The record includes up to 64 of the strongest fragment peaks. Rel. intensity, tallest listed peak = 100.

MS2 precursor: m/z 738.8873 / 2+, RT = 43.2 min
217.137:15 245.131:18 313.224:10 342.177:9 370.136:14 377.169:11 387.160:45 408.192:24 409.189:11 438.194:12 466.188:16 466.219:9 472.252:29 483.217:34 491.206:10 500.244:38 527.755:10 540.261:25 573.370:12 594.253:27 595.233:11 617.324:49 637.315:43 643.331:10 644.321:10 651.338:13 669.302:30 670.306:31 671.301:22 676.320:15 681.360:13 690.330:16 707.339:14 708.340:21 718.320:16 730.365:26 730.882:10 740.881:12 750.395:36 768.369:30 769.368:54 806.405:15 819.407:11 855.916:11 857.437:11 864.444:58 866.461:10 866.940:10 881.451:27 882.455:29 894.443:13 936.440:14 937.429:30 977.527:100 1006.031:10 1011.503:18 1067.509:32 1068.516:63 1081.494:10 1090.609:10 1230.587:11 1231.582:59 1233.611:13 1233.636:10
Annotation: 377.17 is y3 | 637.32 is y5 | 750.40 is y6 | 864.44 is y7 | 977.53 is y8 | 1090.61 is y9 | 387.16 is b4 | 500.24 is b5 | 651.34 is y11-17^2 | 370.14 is b4-17 | 483.22 is b5-17 | 472.25 is a5 | 730.37 is prec-17^2 | 342.18 is internal-NNI
Possible identities:
#1 SANNIINIFLDDK	0.99
Elemental formula: C65H105N17O22 | Intensity explained: 32% | Measured neutral mass: 1475.760 Da

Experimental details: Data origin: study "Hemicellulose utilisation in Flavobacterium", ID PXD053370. Source species: Flavobacterium sp. F52. Experimental condition: material: whole cells; medium: minimal A medium with glucose. Protease: trypsin. Instrument: Orbitrap Fusion.